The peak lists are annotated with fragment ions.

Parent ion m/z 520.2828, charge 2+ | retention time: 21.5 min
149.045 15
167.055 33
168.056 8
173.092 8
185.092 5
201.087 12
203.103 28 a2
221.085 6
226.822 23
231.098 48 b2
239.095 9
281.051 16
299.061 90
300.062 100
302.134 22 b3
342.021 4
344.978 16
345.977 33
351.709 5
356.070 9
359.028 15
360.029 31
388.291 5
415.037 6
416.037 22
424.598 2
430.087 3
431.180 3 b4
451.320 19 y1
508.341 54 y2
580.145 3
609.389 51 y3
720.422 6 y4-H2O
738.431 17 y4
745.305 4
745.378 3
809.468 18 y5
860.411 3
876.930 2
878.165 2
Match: TEAETGK[+304.2071] (0.99)
Mods: a TMTpro tag on K7
Elemental formula: C37[13C]7H75N9[15N]2O17
Protein match: DNA gyrase subunit B (gyrB, Q6MRR8)
Location: 655-661
Organism: Bdellovibrio bacteriovorus
Measured neutral mass: 1038.551 Da

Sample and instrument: The digest was prepared with trypsin. Spectra were acquired on Orbitrap Fusion Lumos.